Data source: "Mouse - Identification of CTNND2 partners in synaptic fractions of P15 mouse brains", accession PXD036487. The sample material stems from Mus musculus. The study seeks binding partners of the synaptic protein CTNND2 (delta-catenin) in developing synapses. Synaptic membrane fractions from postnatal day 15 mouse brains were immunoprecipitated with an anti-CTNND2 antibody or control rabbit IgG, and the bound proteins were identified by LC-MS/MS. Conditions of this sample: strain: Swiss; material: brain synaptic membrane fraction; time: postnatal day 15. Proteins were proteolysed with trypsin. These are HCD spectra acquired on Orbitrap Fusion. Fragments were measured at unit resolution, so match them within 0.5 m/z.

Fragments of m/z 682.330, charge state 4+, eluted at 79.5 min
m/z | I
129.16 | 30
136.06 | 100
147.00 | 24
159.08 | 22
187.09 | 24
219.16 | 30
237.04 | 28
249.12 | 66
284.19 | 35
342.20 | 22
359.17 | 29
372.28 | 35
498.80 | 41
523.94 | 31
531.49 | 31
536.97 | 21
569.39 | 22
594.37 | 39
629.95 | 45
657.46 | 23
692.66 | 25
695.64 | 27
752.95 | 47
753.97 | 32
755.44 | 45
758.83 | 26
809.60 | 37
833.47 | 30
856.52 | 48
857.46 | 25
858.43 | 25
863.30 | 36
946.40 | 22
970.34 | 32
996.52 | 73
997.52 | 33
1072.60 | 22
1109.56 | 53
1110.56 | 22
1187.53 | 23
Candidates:
  YILDHGPAELLDMADSETGETALHK, secure, 99%
Intensity explained: 66%
Measured neutral mass: 2725.291 Da
Stretches of unproven order: Y1-E9, S16-E17, G19-E20, T21-L23
Peak annotations: immonium Y = 136.06; b9 = 996.52; a2 = 249.12; b10 = 1109.56; y8 = 856.52; y14(2+) = 752.95; y12(2+) = 629.95; y7 = 755.44; b9(2+) = 498.80; y11(2+) = 594.37; y15(2+) = 809.60; b3-H2O = 372.28; y2 = 284.19; b9 isotope = 997.52; y1-H2O = 129.16; y13(2+) = 695.64; y8 isotope = 857.46; y1 = 147.00; y11 = 1187.53; y10 = 1072.60; y5 = 569.39; b10 isotope = 1110.56; y10(2+) = 536.97